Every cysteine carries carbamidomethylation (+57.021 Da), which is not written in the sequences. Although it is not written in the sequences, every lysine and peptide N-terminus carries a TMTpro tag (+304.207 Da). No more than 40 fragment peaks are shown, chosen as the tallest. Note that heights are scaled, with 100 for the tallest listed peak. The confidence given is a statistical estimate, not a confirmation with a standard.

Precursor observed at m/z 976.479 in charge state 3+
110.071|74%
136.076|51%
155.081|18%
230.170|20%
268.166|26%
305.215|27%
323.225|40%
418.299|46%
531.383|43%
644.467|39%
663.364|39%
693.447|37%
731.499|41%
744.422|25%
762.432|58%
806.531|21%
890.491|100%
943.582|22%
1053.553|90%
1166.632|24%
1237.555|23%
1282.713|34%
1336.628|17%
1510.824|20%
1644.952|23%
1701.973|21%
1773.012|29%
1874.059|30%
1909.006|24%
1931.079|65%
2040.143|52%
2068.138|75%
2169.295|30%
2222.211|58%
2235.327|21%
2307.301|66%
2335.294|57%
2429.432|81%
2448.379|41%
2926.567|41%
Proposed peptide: EQTVQYILTM(ox)VDDM(ox)LQENHQR
Confidence: strong
Next best: none found
Modified residues: oxidation on M10 and oxidation on M14
Chemical formula: C117[13C]7H200N32[15N]2O43S2
Calculated monoisotopic mass: 2926.4125 Da
Explained intensity: 32%
Bonds covered: 5 of 20
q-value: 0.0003
Protein match: V-type proton ATPase subunit H (Atp6v1h, A0A8I5ZWI2)
Species: Rattus norvegicus
Measured neutral mass: 2926.415 Da
Peak assignments: imm. H = 110.071 | imm. Y = 136.076 | cleaved tag = 305.215 | b_3 = 663.364 | b_4-H2O = 744.422 | b_4 = 762.432 | b_5 = 890.491 | b_6 = 1053.553 | b_7 = 1166.632 | y_10-CH4SO = 1237.555 | y_11-CH4SO = 1336.628

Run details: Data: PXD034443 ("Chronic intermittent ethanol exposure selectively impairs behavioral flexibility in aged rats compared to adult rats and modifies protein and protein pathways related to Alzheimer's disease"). The sample derives from Rattus norvegicus. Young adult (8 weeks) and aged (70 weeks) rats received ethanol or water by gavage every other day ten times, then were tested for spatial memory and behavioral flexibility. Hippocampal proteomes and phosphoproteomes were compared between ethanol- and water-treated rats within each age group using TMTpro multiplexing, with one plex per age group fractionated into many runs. Proteins were cut into peptides with trypsin. For these measurements the instrument was Q Exactive HF.